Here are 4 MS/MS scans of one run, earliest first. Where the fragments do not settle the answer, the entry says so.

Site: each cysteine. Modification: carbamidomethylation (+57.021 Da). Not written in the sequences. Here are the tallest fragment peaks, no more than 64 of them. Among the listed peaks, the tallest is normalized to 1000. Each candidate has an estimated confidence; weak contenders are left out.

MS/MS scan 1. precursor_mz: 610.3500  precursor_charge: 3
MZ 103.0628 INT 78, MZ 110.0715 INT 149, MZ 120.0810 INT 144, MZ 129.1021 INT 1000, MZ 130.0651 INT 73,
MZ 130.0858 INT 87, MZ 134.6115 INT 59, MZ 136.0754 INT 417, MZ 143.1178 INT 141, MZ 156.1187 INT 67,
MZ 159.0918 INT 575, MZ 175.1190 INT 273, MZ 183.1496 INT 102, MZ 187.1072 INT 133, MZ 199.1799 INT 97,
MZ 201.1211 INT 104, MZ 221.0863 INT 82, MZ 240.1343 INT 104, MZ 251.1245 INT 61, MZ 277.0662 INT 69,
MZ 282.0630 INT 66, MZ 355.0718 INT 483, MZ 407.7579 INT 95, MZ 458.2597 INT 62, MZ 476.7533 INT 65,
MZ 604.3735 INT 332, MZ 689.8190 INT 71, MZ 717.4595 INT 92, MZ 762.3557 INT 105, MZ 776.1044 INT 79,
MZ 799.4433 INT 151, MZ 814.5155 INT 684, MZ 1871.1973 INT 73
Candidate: TKEVLQEWPLTTVKR selected as M+1 (fairly confident, 85%)
Mods: none
Molecular formula: C83H138N22O24
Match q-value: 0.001
Protein's organism: Homo sapiens
Precursor neutral mass: 1828.028 Da (M+1 peak)
Fragment annotation: 159.0918 immonium W; 175.1190 y1+; 407.7579 y7++; 458.2597 b4+; 604.3735 y5+; 717.4595 y6+; 814.5155 y7+

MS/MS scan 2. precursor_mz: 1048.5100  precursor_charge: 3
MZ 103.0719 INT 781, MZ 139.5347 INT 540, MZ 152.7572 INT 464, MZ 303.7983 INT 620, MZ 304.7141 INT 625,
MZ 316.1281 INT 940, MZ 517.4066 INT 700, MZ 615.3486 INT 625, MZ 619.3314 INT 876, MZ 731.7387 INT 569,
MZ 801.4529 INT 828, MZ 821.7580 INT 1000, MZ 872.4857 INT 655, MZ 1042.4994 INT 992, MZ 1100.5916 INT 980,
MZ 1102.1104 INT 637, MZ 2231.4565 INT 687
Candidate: EWIEEKNQALNTDNYGHDLASVQALQR selected as M+1 (doubtful, 25%) or EWIEEKNQALNTDN[Deamidated]YGHDLASVQALQR (doubtful, 10%) or EWIEEKN[Deamidated]QALNTDNYGHDLASVQALQR (doubtful, 10%) or EWIEEKNQALN[Deamidated]TDNYGHDLASVQALQR (doubtful, 10%)
The 1 Da shift has two readings: isotope or deamidation.
Precursor neutral mass: 3142.508 Da (M+1 peak)
Fragment annotation (best match): 316.1281 b2+; 615.3486 y5+; 619.3314 y11++; 801.4529 y7+; 872.4857 y8+; 1042.4994 p-NH3+++; 1100.5916 y10+

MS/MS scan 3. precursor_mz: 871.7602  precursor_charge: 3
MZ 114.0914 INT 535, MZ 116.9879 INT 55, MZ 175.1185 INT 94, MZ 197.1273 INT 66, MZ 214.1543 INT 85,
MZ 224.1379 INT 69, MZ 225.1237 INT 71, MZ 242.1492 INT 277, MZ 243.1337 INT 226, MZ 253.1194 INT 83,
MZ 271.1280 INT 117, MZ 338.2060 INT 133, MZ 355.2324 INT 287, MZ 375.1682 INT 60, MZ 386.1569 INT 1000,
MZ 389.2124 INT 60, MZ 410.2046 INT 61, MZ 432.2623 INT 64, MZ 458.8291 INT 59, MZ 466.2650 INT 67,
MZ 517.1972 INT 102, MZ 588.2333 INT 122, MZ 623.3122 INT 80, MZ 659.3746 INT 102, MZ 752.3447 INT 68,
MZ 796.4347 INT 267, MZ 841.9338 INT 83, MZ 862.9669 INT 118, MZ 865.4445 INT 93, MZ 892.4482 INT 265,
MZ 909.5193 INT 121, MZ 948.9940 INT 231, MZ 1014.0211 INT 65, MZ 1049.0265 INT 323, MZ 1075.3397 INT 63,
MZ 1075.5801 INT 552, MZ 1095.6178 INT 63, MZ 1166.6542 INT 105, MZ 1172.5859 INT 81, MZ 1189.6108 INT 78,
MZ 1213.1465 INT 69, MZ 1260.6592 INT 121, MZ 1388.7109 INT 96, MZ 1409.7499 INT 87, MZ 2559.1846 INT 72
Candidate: [Acetyl]-VEDMAELTCLNEASVLHNLKER (fairly confident, 90%)
Mods: acetylation on the N-terminus
Molecular formula: C109H181N31O39S2
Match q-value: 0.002
Protein's organism: Homo sapiens
Precursor neutral mass: 2612.259 Da
Fragment annotation: 114.0914 a1+; 175.1185 y1+; 243.1337 a2+; 253.1194 b2-H2O+; 271.1280 b2+; 375.1682 int LTC; 386.1569 b3+; 432.2623 y3+; 517.1972 b4+; 588.2333 b5+; 659.3746 y5+; 796.4347 y6+; 841.9338 y14++; 892.4482 y15++; 909.5193 y7+; 948.9940 y16++; 1049.0265 y18++; 1095.6178 y9+; 1166.6542 y10+; 1409.7499 y12+

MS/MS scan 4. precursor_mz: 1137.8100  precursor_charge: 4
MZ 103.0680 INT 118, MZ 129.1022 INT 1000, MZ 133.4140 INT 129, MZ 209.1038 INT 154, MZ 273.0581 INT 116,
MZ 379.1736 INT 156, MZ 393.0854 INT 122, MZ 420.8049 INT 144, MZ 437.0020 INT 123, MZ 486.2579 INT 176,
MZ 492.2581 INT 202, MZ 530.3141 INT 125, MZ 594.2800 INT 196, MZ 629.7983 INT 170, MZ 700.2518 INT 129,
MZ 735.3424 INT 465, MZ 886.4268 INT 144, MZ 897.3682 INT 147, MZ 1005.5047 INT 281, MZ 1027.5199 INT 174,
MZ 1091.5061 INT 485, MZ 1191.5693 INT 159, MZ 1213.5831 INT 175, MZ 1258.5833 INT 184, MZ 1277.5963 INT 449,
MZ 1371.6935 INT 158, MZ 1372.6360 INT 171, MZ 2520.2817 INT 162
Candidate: KIEDLGAAMEEALILDNKYTEHSTVGLAQQWDQLDQLGM[Oxidation]R selected as M+2 (doubtful, 35%) or KIEDLGAAMEEALILDN[Deamidated]KYTEHSTVGLAQQWDQLDQLGM[Oxidation]R selected as M+1 (doubtful, 20%)
The 1 Da shift has two readings: isotope or deamidation.
Precursor neutral mass: 4547.211 Da (M+2 peak)
Fragment annotation (best match): 379.1736 y3+; 486.2579 b4+; 492.2581 y4+; 594.2800 b11++; 629.7983 b12++; 735.3424 y6+; 1091.5061 y9+; 1213.5831 y10-CH4SO+; 1258.5833 b12+; 1277.5963 y10+; 1371.6935 b13+

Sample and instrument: The sample under study is from Homo sapiens. Sample details: run type: fraction series; material: kidney cortex biopsy, pooled; fraction: gel slice 04. Proteins were subjected to digestion with trypsin. Analysis was carried out on Q Exactive HF.